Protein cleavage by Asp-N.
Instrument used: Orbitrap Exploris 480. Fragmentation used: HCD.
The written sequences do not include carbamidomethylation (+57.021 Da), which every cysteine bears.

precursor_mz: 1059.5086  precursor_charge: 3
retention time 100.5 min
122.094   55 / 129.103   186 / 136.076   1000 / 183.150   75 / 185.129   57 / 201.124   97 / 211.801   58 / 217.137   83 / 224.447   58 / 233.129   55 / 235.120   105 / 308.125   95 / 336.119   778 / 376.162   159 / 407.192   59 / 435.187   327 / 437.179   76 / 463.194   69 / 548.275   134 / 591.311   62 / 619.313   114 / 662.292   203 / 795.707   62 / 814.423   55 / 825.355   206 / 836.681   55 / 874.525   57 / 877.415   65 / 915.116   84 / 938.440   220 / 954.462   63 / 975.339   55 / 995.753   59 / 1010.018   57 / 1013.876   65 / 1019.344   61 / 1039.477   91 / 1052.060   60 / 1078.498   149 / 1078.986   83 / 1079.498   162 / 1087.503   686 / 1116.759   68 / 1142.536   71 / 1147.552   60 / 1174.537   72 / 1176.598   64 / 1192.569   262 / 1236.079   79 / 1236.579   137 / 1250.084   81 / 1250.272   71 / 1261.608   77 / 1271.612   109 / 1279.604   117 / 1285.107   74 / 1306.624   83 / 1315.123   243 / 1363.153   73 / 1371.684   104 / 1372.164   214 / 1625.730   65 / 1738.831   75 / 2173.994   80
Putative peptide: DGYVLASSPIPHSDWNEELKLYAQSHGY
Match probability: 90%
Modifications: none
Elemental formula: C144H206N36O46
Calculated mass: 3175.4887 Da
Precursor error: +4.8 ppm
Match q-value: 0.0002
Neutral mass: 3175.504 Da
Assignments: 136.076 imm(Y), 336.119 b3, 1087.503 y18²⁺, 435.187 b4, 1192.569 y20²⁺, 1315.123 y23²⁺, 938.440 y8, 825.355 y7, 662.292 y6, 376.162 y3, 1078.498 y18-H2O²⁺, 1236.579 y21²⁺ iso1, 548.275 b5, 1279.604 y22²⁺, 619.313 b6, 235.120 int PH, 308.125 a3, 1078.986 y18-NH3²⁺, 2173.994 y18, 1236.079 y21²⁺, 437.179 int PHSD, 1285.107 b23-NH3²⁺, 1363.153 y24-NH3²⁺, 463.194 y4, 591.311 a6, 407.192 a4, 185.129 int LA